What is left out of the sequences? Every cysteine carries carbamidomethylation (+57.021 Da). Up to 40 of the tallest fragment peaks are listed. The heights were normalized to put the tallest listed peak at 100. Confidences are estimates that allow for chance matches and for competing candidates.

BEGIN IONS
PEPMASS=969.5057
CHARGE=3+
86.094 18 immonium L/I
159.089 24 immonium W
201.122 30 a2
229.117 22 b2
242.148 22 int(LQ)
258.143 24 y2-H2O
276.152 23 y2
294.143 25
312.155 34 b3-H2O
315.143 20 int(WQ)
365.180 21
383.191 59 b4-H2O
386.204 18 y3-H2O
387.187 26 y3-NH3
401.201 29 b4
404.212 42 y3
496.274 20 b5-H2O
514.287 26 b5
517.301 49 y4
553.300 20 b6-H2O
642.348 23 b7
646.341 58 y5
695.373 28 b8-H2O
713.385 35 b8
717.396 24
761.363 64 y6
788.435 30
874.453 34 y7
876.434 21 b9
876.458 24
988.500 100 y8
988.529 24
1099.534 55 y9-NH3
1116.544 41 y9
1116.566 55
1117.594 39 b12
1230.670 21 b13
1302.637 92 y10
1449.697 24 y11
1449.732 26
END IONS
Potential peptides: {"EVTALGAAYLAGLAVGFWQNLDELQEK": 0.99}
Modifications: none | Elemental formula: C133H204N32O41 | Monoisotopic mass: 2905.4862 Da | Explained intensity: 83% | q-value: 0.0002 | Organism: Escherichia coli | Precursor neutral mass: 2905.495 Da

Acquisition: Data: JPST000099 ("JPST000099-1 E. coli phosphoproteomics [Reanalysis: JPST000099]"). Sample origin: Escherichia coli. Sample conditions: extract: phosphopeptide enrichment. Cleaved with trypsin. These spectra were measured on TripleTOF 5600.